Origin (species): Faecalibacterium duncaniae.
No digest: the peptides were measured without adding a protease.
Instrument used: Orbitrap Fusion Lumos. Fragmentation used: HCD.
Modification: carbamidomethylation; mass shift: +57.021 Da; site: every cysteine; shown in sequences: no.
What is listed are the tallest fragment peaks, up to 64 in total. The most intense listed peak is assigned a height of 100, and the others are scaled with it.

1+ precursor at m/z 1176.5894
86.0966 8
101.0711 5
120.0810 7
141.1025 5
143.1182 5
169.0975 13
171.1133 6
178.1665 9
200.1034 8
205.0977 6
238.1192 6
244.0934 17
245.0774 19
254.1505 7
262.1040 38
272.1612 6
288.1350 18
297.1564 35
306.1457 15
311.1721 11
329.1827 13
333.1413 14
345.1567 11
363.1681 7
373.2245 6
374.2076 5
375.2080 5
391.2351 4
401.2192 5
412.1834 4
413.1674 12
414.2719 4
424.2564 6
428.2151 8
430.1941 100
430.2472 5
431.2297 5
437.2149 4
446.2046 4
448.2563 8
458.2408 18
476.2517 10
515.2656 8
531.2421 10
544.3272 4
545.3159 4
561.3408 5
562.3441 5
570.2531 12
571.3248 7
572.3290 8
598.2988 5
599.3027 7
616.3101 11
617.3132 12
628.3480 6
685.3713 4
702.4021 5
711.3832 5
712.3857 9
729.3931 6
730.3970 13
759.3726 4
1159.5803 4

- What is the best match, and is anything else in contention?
    FGTIGIGTPAQD	99%

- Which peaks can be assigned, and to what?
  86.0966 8 imm L/I
101.0711 5 imm Q
120.0810 7 imm F
141.1025 5 none
143.1182 5 none
169.0975 13 none
171.1133 6 none
178.1665 9 none
200.1034 8 none
205.0977 6 b2
238.1192 6 none
244.0934 17 y2-H2O
245.0774 19 none
254.1505 7 internal-GTI-H2O
262.1040 38 y2
272.1612 6 internal-GTI
288.1350 18 none
297.1564 35 internal-PAQ
306.1457 15 b3
311.1721 11 none
329.1827 13 internal-GTIG
333.1413 14 y3
345.1567 11 none
363.1681 7 none
373.2245 6 none
374.2076 5 none
375.2080 5 none
391.2351 4 none
401.2192 5 none
412.1834 4 y4-H2O
413.1674 12 none
414.2719 4 none
424.2564 6 none
428.2151 8 none
430.1941 100 y4
430.2472 5 none
431.2297 5 none
437.2149 4 none
446.2046 4 none
448.2563 8 a5
458.2408 18 none
476.2517 10 b5
515.2656 8 none
531.2421 10 y5
544.3272 4 none
545.3159 4 none
561.3408 5 none
562.3441 5 none
570.2531 12 y6-H2O
571.3248 7 b6-H2O
572.3290 8 none
598.2988 5 none
599.3027 7 none
616.3101 11 none
617.3132 12 none
628.3480 6 b7-H2O
685.3713 4 none
702.4021 5 none
711.3832 5 none
712.3857 9 none
729.3931 6 b8-H2O
730.3970 13 none
759.3726 4 none
1159.5803 4 none